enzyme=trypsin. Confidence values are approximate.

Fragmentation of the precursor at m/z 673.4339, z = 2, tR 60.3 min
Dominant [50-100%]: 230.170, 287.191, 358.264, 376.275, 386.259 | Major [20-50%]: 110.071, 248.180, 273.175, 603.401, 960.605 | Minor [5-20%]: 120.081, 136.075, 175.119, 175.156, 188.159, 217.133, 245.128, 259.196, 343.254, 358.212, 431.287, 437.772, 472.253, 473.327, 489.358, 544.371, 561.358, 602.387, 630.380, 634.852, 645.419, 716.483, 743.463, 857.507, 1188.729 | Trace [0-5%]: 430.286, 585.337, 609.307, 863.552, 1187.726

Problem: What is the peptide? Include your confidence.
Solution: [TMT6plex]-GVPFINLK[TMT6plex] (confident, 99%)

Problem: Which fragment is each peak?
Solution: {"y1": 376.275, "y2": 489.358, "y3": 603.401, "y4": 716.483, "y5": 863.552, "y6": 960.605, "b1": 287.191, "b2": 386.259, "b4": 630.380, "b5": 743.463, "b6": 857.507, "a1": 259.196, "a2": 358.264, "a4": 602.387, "int(PF-CO)": 217.133, "int(PF)": 245.128, "int(PFI)": 358.212, "int(PFIN)": 472.253, "int(PFINL)": 585.337, "immonium F": 120.081, "intact tag": 230.170}

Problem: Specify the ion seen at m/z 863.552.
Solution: m/z 863.552, ion y5, the last 5 residues (FINLK), charge 1+.

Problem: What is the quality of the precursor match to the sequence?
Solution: The theoretical m/z is 673.4340, which gives an error of -0.2 ppm.

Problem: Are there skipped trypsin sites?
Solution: No site was missed.